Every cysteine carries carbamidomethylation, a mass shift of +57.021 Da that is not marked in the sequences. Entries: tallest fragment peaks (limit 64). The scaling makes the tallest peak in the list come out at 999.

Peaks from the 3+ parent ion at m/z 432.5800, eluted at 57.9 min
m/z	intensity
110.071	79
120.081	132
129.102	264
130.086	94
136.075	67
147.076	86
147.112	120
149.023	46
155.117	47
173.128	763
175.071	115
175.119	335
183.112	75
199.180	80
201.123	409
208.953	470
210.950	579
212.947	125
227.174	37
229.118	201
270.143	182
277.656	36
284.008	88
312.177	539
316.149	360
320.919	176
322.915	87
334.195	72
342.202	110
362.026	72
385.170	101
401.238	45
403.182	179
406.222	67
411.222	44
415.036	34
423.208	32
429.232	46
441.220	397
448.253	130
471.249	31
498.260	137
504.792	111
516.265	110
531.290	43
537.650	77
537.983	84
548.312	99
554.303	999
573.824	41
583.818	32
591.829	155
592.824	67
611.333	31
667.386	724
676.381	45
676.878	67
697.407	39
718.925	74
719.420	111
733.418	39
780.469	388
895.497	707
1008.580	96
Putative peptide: LSSLDLLLEHR (secure)
Modifications: none
Molecular formula: C57H98N16O18
Monoisotopic mass: 1294.7245 Da
Precursor mass error: -4.9 ppm
Species: Homo sapiens
Interpreted peaks:
- 175.119: y1
- 312.177: y2
- 441.220: y3
- 554.303: y4
- 277.656: y4 2+
- 667.386: y5
- 334.195: y5 2+
- 780.469: y6
- 895.497: y7
- 448.253: y7 2+
- 1008.580: y8
- 504.792: y8 2+
- 548.312: y9 2+
- 591.829: y10 2+
- 201.123: b2
- 401.238: b4
- 516.265: b5
- 423.208: y3-H2O
- 183.112: b2-H2O
- 270.143: b3-H2O
- 611.333: b6-H2O
- 173.128: a2
- 147.076: int. SS-CO
- 175.071: int. SS
- 199.180: int. LL-CO
- 227.174: int. LL
- 229.118: int. LD
- 316.149: int. SLD
- 342.202: int. LDL
- 403.182: int. SSLD
- 429.232: int. SLDL
- 110.071: imm. H

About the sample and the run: The specimen is from Homo sapiens. Fragmentation method: HCD.